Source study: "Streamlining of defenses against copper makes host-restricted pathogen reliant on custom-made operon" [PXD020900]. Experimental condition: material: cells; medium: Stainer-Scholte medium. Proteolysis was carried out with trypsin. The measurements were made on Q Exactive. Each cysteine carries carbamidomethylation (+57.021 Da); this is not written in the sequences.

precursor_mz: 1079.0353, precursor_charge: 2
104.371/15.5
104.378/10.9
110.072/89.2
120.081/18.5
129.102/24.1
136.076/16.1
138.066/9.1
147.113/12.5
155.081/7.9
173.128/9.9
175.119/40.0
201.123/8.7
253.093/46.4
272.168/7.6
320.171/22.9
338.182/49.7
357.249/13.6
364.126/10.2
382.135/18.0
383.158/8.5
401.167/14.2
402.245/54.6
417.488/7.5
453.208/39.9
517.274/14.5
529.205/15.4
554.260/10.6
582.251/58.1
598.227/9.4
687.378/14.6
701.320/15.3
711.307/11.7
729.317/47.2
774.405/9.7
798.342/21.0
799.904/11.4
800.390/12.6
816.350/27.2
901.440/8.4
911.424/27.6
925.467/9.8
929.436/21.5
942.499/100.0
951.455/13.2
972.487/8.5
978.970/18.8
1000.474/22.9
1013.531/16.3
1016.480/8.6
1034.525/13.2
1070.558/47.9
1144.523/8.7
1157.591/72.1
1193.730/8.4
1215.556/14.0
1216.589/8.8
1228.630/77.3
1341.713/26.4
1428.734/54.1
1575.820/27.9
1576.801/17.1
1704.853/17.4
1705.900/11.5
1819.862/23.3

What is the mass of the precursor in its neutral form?
2156.056 Da [(m/z − 1.00728) × 2].

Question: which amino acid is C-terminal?
Arginine (R)

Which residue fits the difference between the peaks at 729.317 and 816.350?
The residue matching the gap of 87.033 is serine (S), residue mass 87.032.

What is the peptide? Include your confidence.
SLHDEFSLASGAPASGIDLNR (confident, 99%)

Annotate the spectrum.
immonium H at 110.072, immonium F at 120.081, a2 at 173.128, y1 at 175.119, b2 at 201.123, int HD at 253.093, b3-H2O at 320.171, b3 at 338.182, int HDE-H2O at 364.126, int HDE at 382.135, y3 at 402.245, b4 at 453.208, y4 at 517.274, int HDEF at 529.205, a5 at 554.260, b5 at 582.251, y6 at 687.378, a6 at 701.320, b6-H2O at 711.307, b6 at 729.317, y7 at 774.405, b7-H2O at 798.342, b7 at 816.350, y18-H2O 2+ at 901.440, b8-H2O at 911.424, y9-NH3 at 925.467, b8 at 929.436, y9 at 942.499, y19 2+ at 978.970, b9 at 1000.474, y10 at 1013.531, y11 at 1070.558, b11 at 1144.523, y12 at 1157.591, b12 at 1215.556, y13 at 1228.630, y14 at 1341.713, y15 at 1428.734, y16 at 1575.820, y17 at 1704.853, y18 at 1819.862

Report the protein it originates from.
Aspartyl/glutamyl-tRNA(Asn/Gln) amidotransferase subunit B (gatB, Q7WEV0), residues 130 to 150.

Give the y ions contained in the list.
y1, y3, y4, y6, y7, y9, y10, y11, y12, y13, y14, y15, y16, y17, y18 and y19.